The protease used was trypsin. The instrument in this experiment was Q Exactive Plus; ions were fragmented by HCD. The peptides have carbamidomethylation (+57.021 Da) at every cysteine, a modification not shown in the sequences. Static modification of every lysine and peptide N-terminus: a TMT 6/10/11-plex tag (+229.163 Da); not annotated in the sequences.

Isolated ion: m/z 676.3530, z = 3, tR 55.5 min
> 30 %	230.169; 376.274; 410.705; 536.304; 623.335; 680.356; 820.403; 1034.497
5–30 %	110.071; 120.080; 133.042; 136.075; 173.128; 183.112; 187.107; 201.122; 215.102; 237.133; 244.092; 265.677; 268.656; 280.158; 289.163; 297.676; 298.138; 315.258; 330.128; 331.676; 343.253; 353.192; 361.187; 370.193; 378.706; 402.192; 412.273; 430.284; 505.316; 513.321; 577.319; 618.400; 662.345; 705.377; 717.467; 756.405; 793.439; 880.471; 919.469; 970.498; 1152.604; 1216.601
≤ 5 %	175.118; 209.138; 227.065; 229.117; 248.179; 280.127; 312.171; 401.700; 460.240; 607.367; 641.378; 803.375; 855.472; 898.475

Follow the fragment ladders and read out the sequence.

The precursor's neutral mass is 2026.037 Da, given m/z 676.3530 and charge 3+.

The y series goes from the C-terminus, and its starting value is water plus a proton (19.018):
y1 376.274: +357.256 = K(+229.16)
y2 536.304: +160.030 = C(+57.02)
y3 623.335: +87.031 = S
y4 680.356: +57.021 = G
y5 793.439: +113.083 = L/I
y6 880.471: +87.032 = S
Delta mass, final y ion to intact peptide (MH+): 1146.57 = an open gap

b fragments, read from the N-terminus, starting with one proton (1.007):
b1 343.253: +342.246 = L/I with the terminal +229.16
b2 430.284: +87.031 = S
b3 577.319: +147.035 = M(+15.99)
b4 705.377: +128.058 = Q
b5 820.403: +115.026 = D
b6 919.469: +99.066 = V
b7 1034.497: +115.028 = D

Given the precursor mass, the b ion at 1034.497 and the y ion at 880.471 break bonds that are 113.08 apart: L/I

ISM[Oxidation]QDVDLSLGSCK matches; calculated mass 2026.048 Da. The ladders do not distinguish L from I.

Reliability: secure, 99%
Labelled peaks:
133.042  Imm-C(cam)
173.128  internal-LS-CO
183.112  internal-LS-H2O
187.107  internal-DV-CO
201.122  internal-LS
215.102  internal-DV
229.117  internal-DL
230.169  whole tag
244.092  internal-QD
268.656  y2^2
312.171  y3^2
315.258  a1
330.128  internal-DVD
331.676  y4-H2O^2
343.253  b1
376.274  y1
412.273  b2-H2O
430.284  b2
513.321  b3-CH4SO
536.304  y2
577.319  b3
623.335  y3
641.378  b4-CH4SO
662.345  y4-H2O
680.356  y4
705.377  b4
756.405  b5-CH4SO
793.439  y5
803.375  b5-NH3
820.403  b5
855.472  b6-CH4SO
880.471  y6
919.469  b6
970.498  b7-CH4SO
1034.497  b7
1216.601  b9-H2O